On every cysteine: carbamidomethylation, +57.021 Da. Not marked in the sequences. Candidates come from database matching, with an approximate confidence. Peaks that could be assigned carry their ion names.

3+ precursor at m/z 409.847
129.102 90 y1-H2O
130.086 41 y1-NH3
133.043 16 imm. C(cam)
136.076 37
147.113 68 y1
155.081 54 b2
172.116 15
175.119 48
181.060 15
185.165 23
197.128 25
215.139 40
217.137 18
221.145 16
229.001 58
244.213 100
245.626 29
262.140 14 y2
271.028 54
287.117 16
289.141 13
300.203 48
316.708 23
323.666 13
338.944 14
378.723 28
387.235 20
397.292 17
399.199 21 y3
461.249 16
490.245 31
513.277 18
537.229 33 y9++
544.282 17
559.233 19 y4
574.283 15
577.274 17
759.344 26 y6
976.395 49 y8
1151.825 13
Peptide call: GPPGCSLCHDK 99%
Molecular formula: C49H78N16O17S2
Intensity explained: 35%
Source protein: CXXC-rich protein (EHI_111990, C4M7I1)
Residues: 678-688
Stretches of unproven order: G1-P2, G4-C5, S6-L7

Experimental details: Organism: Entamoeba histolytica HM-1:IMSS. Sample details: strain: HM-1:IMSS; material: trophozoites; genotype: empty vector (pEhEx-HA mock); treatment: DSP crosslinking; medium: BIS medium; extract: anti-HA co-immunoprecipitation eluate. Digestion enzyme: trypsin. Acquisition was done on Orbitrap Fusion Lumos.